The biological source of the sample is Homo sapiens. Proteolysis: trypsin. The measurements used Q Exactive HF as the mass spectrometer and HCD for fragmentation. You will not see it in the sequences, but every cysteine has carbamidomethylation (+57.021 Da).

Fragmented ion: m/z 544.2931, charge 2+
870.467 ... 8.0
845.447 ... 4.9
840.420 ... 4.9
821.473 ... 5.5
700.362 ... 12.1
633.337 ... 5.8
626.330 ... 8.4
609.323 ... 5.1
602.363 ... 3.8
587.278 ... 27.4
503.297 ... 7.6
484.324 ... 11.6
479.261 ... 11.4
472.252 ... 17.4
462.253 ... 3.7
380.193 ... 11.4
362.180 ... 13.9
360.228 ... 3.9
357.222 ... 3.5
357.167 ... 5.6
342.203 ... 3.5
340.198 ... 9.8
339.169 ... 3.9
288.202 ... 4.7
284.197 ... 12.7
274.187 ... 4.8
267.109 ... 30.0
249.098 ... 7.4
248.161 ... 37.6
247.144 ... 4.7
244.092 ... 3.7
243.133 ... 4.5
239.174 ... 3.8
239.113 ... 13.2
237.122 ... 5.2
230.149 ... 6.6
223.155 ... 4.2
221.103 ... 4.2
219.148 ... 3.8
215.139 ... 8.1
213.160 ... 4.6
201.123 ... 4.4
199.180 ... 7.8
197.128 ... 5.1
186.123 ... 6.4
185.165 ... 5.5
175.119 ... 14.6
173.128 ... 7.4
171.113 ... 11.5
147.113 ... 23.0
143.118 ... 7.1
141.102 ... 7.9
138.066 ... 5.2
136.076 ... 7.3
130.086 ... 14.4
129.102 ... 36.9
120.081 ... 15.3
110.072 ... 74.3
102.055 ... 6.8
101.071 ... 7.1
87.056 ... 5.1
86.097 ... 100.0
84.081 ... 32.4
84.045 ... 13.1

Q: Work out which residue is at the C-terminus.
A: Lysine, written K.

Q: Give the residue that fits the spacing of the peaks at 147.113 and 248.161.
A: The match is threonine (T): gap 101.048, residue mass 101.048.

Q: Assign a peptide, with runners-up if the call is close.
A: HELVFVDTK, 0.99

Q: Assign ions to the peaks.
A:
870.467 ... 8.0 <n/a>
845.447 ... 4.9 <n/a>
840.420 ... 4.9 <b7>
821.473 ... 5.5 <y7>
700.362 ... 12.1 <n/a>
633.337 ... 5.8 <n/a>
626.330 ... 8.4 <b5>
609.323 ... 5.1 <y5>
602.363 ... 3.8 <n/a>
587.278 ... 27.4 <n/a>
503.297 ... 7.6 <n/a>
484.324 ... 11.6 <n/a>
479.261 ... 11.4 <b4>
472.252 ... 17.4 <n/a>
462.253 ... 3.7 <y4>
380.193 ... 11.4 <b3>
362.180 ... 13.9 <b3-H2O>
360.228 ... 3.9 <int LVF>
357.222 ... 3.5 <n/a>
357.167 ... 5.6 <n/a>
342.203 ... 3.5 <int ELV>
340.198 ... 9.8 <n/a>
339.169 ... 3.9 <n/a>
288.202 ... 4.7 <n/a>
284.197 ... 12.7 <n/a>
274.187 ... 4.8 <n/a>
267.109 ... 30.0 <b2>
249.098 ... 7.4 <b2-H2O>
248.161 ... 37.6 <y2>
247.144 ... 4.7 <int VF>
244.092 ... 3.7 <n/a>
243.133 ... 4.5 <int EL>
239.174 ... 3.8 <n/a>
239.113 ... 13.2 <a2>
237.122 ... 5.2 <n/a>
230.149 ... 6.6 <y2-H2O>
223.155 ... 4.2 <n/a>
221.103 ... 4.2 <n/a>
219.148 ... 3.8 <int VF-CO>
215.139 ... 8.1 <int EL-CO>
213.160 ... 4.6 <int LV>
201.123 ... 4.4 <n/a>
199.180 ... 7.8 <n/a>
197.128 ... 5.1 <n/a>
186.123 ... 6.4 <n/a>
185.165 ... 5.5 <int LV-CO>
175.119 ... 14.6 <n/a>
173.128 ... 7.4 <n/a>
171.113 ... 11.5 <n/a>
147.113 ... 23.0 <y1>
143.118 ... 7.1 <n/a>
141.102 ... 7.9 <n/a>
138.066 ... 5.2 <n/a>
136.076 ... 7.3 <n/a>
130.086 ... 14.4 <y1-NH3>
129.102 ... 36.9 <y1-H2O>
120.081 ... 15.3 <imm. F>
110.072 ... 74.3 <imm. H>
102.055 ... 6.8 <imm. E>
101.071 ... 7.1 <n/a>
87.056 ... 5.1 <n/a>
86.097 ... 100.0 <imm. L/I>
84.081 ... 32.4 <imm. K-NH3>
84.045 ... 13.1 <imm. E-H2O>

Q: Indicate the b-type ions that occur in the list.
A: b2, b3, b4, b5 and b7.

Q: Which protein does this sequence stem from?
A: Zinc finger and BTB domain-containing protein 11 (ZBTB11, O95625), residues 178 to 186.